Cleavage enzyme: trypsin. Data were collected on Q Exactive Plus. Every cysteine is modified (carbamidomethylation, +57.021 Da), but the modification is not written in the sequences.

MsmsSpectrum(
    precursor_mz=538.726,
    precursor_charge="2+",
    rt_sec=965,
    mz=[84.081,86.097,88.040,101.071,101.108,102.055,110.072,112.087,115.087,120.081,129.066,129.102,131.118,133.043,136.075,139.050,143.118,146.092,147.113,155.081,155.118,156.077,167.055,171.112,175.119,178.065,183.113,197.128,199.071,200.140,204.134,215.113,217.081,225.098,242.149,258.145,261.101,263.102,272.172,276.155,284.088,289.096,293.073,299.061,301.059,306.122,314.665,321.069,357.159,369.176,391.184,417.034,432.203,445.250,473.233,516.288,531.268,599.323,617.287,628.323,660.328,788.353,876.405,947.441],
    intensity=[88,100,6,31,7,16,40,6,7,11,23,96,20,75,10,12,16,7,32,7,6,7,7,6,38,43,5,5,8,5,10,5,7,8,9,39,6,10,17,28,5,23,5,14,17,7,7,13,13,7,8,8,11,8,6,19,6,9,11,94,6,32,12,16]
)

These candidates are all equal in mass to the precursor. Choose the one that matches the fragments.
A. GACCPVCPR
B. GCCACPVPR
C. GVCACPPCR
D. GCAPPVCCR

Option A. Match counts for b and y ions: 9 for A, 4 for B, 2 for C and 3 for D.

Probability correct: 99%
Assigned peaks:
y1: 175.119
y2: 272.172
y3: 432.203
y4: 531.268
y5: 628.323
y5^2+: 314.665
y6: 788.353
b2: 129.066
b3: 289.096
a2: 101.071
a3: 261.101
CPV internal: 357.159
immonium R-17: 112.087
immonium C(cam): 133.043